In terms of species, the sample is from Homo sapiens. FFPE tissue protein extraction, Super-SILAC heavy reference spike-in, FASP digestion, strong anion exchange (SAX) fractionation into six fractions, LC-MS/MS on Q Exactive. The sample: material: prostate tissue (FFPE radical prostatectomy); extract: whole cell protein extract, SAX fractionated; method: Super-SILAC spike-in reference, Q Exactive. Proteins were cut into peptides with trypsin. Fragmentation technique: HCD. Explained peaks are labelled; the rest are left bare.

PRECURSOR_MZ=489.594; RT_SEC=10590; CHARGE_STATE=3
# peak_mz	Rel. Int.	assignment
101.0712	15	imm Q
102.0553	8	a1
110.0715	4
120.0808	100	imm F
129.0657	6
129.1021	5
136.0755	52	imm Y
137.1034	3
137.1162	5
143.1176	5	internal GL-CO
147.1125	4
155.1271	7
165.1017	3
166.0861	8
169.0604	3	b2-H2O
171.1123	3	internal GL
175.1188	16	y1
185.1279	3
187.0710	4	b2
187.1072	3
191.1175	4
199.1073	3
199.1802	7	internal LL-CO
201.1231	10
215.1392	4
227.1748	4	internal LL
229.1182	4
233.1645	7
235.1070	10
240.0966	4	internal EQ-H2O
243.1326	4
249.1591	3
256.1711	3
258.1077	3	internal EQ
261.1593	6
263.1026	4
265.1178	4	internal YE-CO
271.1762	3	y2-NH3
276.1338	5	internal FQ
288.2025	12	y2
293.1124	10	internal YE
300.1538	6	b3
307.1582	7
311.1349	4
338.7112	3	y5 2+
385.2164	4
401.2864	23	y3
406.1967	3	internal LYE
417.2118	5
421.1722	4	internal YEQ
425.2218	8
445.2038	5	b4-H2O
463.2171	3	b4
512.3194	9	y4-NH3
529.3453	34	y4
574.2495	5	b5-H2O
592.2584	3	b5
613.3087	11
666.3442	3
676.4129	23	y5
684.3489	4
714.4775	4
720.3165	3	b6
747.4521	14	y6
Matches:
1. EGLYEQAFQLLR (99%)
Modifications: none; Molecular formula: C67H103N17O20; Species: Homo sapiens